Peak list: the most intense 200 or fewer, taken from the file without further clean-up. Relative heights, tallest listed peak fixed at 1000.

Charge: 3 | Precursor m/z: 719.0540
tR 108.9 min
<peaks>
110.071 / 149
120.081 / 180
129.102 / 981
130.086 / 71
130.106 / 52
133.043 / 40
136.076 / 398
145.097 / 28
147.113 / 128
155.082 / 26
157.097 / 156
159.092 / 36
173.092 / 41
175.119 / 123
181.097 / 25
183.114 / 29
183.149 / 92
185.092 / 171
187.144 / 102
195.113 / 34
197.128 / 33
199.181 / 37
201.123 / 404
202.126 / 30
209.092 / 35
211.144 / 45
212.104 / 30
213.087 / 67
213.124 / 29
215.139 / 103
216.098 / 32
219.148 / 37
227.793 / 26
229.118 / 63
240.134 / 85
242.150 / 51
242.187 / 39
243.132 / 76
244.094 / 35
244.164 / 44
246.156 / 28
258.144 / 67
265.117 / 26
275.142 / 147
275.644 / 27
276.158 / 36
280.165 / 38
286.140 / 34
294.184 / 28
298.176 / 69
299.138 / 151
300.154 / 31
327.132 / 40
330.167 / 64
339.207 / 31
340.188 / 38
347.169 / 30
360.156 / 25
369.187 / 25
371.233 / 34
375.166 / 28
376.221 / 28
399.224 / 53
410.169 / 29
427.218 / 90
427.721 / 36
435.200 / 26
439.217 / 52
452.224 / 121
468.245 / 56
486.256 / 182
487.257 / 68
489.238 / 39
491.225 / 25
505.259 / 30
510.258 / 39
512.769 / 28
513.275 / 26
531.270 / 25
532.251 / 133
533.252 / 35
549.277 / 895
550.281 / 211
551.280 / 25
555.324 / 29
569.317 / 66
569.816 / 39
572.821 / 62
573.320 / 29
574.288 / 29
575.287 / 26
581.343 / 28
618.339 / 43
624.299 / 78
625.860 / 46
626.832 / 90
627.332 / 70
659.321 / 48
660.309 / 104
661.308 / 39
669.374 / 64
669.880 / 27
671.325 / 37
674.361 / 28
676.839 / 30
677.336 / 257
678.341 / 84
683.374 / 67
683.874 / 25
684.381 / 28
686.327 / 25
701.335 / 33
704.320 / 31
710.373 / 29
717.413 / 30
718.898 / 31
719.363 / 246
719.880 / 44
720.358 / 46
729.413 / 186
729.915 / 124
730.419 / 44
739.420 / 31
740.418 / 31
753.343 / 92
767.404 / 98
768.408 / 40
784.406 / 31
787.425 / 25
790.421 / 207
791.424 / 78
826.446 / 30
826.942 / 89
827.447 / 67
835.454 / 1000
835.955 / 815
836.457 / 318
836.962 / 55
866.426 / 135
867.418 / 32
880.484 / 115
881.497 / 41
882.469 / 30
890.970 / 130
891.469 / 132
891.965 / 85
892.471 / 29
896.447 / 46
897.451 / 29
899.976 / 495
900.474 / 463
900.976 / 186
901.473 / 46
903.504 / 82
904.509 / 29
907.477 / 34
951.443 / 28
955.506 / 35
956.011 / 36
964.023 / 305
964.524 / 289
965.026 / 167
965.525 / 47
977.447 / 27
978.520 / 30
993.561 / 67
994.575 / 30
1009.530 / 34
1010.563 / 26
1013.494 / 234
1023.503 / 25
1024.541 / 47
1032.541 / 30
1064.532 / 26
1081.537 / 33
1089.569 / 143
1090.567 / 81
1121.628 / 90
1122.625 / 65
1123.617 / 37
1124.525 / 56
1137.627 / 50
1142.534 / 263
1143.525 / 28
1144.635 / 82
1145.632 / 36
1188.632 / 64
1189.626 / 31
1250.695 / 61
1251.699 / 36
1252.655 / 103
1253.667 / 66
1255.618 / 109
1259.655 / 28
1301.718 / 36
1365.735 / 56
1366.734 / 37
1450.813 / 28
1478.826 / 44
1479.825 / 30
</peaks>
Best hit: DLKEPDRIVGELLQPGGYR (very high, 99%)
PTMs: none | Chemical formula: C95H155N27O30 | Calculated mass: 2154.1433 Da | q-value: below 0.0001 | Organism: Mus musculus | Order taken from the database: D1-L2, P5-D6, G16-Y18
Assignments: 175.119 is y1 +R; 452.224 is y4 +GGY; 549.277 is y5 +P; 275.142 is y5^2; 677.336 is y6 +Q; 790.421 is y7 +L; 903.504 is y8 +L; 1032.541 is y9 +E; 1089.569 is y10 +G; 1188.632 is y11 +V; 1301.718 is y12 +I; 729.413 is y13^2 +R; 835.454 is y15^2 +PD; 899.976 is y16^2 +E; 964.023 is y17^2 +K; 229.118 is b2 +DL; 486.256 is b4 +KE; 1252.655 is b11; 626.832 is b11^2; 1365.735 is b12 +L; 683.374 is b12^2; 1478.826 is b13 +L; 435.200 is y4-17; 532.251 is y5-17; 660.309 is y6-17; 826.446 is y15-18^2; 826.942 is y15-17^2; 890.970 is y16-18^2; 955.506 is y17-17^2; 340.188 is b3-17; 468.245 is b4-18; 674.361 is b12-18^2; 201.123 is a2; 129.102 is int VG-28; 155.082 is int PG; 157.097 is int VG; 185.092 is int PD-28; 212.104 is int PGG; 213.087 is int PD; 215.139 is int EL-28; 240.134 is int KE-18; 242.150 is int LQ; 242.187 is int LK; 243.132 is int EL; 258.144 is int KE; 286.140 is int VGE; 300.154 is int GEL; 369.187 is int PDR; 375.166 is int PGGY; 399.224 is int IVGE; 581.343 is int PDRIV; 136.076 is imm(Y); 130.106 is int VG-28+i; 202.126 is a2+i; 275.644 is y5^2+i; 487.257 is b4+i; 533.252 is y5-17+i; 550.281 is y5+i; 551.280 is y5+2i; 627.332 is b11^2+i; 661.308 is y6-17+i; 678.341 is y6+i; 683.874 is b12^2+i; 684.381 is b12^2+2i; 729.915 is y13^2+i; 730.419 is y13^2+2i; 791.424 is y7+i; 827.447 is y15-17^2+i; 835.955 is y15^2+i; 836.457 is y15^2+2i; 836.962 is y15^2+3i; 891.469 is y16-18^2+i; 891.965 is y16-18^2+2i; 892.471 is y16-18^2+3i; 900.474 is y16^2+i; 900.976 is y16^2+2i; 901.473 is y16^2+3i; 904.509 is y8+i; 956.011 is y17-17^2+i; 964.524 is y17^2+i; 965.026 is y17^2+2i; 965.525 is y17^2+3i; 1090.567 is y10+i; 1189.626 is y11+i; 1253.667 is b11+i; 1366.734 is b12+i; 1479.825 is b13+i

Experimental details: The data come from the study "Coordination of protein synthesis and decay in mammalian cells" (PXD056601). The origin of the sample is Mus musculus. Proteolysis: trypsin. Which instrument and fragmentation? Orbitrap Exploris 480 and HCD.